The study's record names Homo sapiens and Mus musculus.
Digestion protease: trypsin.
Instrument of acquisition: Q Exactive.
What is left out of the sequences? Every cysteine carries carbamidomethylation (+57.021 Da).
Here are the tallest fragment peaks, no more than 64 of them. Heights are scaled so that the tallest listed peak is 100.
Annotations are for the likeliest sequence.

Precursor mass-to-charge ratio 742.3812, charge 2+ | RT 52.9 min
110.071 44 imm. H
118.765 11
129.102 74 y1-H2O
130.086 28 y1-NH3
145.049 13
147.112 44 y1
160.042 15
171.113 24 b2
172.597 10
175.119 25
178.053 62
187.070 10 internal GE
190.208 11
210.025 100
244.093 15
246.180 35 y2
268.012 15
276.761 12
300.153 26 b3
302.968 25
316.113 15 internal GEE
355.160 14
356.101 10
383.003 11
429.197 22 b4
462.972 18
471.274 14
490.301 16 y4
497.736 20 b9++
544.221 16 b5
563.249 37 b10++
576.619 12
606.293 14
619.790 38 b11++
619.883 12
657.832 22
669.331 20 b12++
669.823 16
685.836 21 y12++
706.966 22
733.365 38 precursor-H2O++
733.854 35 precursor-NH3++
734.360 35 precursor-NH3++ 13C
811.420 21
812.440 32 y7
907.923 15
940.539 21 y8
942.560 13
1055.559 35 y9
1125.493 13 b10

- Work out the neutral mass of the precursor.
  The expression (m/z − 1.00728) × 2 evaluates to 1482.748 Da.

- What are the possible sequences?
  - LGEEN(deam)KGHQMLVK | high